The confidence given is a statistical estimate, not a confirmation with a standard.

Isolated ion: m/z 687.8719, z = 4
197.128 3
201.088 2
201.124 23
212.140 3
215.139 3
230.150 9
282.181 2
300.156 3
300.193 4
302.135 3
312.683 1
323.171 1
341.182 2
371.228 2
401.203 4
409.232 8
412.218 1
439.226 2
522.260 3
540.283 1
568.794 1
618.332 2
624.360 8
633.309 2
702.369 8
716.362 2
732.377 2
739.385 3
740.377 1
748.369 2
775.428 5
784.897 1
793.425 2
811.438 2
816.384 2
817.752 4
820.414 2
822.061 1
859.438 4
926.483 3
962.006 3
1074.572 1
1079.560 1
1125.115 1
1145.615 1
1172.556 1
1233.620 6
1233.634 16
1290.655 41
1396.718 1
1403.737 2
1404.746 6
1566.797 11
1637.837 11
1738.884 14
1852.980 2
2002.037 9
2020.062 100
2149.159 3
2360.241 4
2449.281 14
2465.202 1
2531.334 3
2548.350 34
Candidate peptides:
  TVVAETKPALTAYLGPGPKDDSKPHR, probability 0.99
Mods: none
Matched intensity: 85%
Protein's organism: Verticillium dahliae
Order not shown by the fragments: T1-V2, P18-D20, S22-K23, P24-R26
Peak identities: y19 2020.062, y12 1290.655, y24 2548.350, b2 201.124, y11 1233.634, y23 2449.281, y16 1738.884, y15 1637.837, y14 1566.797, TK internal 230.150, y19-H2O 2002.037, y13²⁺ 702.369, y3 409.232, y5 624.360, y22-H2O 2360.241, VAET internal 401.203, b3 300.193, y18²⁺ 962.006, y17²⁺ 926.483, VAE internal 300.156, y24-NH3 2531.334, y6 739.385, TK-H2O internal 212.140, AET internal 302.135, LT internal 215.139, LT-H2O internal 197.128, y22³⁺ 793.425, PKD internal 341.182, AE internal 201.088, b4 371.228, b3-H2O 282.181, y13 1403.737, y20²⁺ 1074.572, y5²⁺ 312.683, y9 1079.560, y10²⁺ 568.794, y9²⁺ 540.283, y21²⁺ 1125.115

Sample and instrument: The sample analysed here came from Verticillium dahliae JR2. Recorded for this sample: strain: JR2; material: mycelium; medium: simulated xylem medium; time: 2 days; extract: GFP pull-down eluate. For digestion, trypsin was used. Data acquired on Q Exactive HF. Note that fragments of known charge are reported as if singly charged.